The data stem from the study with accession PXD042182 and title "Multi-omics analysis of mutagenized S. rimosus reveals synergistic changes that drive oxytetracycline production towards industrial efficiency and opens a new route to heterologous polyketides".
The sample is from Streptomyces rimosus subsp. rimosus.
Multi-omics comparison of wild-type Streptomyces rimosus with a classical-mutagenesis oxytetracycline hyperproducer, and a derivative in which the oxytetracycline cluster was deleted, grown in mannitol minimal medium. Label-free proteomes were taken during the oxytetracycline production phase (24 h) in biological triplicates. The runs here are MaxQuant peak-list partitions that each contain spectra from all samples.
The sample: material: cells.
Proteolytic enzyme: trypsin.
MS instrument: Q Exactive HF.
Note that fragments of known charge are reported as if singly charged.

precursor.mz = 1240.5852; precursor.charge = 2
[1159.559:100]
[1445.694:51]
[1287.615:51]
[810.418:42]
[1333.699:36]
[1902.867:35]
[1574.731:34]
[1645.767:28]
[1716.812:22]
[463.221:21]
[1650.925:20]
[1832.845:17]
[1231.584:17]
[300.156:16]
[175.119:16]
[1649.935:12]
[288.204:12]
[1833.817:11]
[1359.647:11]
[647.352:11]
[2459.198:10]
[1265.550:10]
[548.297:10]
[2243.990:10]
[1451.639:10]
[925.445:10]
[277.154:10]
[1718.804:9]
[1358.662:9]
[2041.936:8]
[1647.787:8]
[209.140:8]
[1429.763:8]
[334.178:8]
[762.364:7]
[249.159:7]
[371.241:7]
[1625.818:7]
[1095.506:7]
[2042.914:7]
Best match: EPLVPYNASGTANAPMAEFAAAC(+57.02)K (confidence 0.60) / ENETHYAEAVIDNGSFGTRTIR (confidence 0.10)
The evidence is split between these peptides.
Observed mass: 2479.156 Da
What each peak is, taking the likeliest candidate:
[1159.559:100] "?"
[1445.694:51] "?"
[1287.615:51] "?"
[810.418:42] "?"
[1333.699:36] "?"
[1902.867:35] "?"
[1574.731:34] "?"
[1645.767:28] "?"
[1716.812:22] "?"
[463.221:21] "?"
[1650.925:20] "?"
[1832.845:17] "?"
[1231.584:17] "precursor-H2O 2+"
[300.156:16] "?"
[175.119:16] "?"
[1649.935:12] "?"
[288.204:12] "?"
[1833.817:11] "?"
[1359.647:11] "?"
[647.352:11] "?"
[2459.198:10] "?"
[1265.550:10] "?"
[548.297:10] "?"
[2243.990:10] "?"
[1451.639:10] "?"
[925.445:10] "?"
[277.154:10] "?"
[1718.804:9] "?"
[1358.662:9] "?"
[2041.936:8] "y20"
[1647.787:8] "?"
[209.140:8] "?"
[1429.763:8] "?"
[334.178:8] "?"
[762.364:7] "?"
[249.159:7] "?"
[371.241:7] "?"
[1625.818:7] "?"
[1095.506:7] "y10"
[2042.914:7] "?"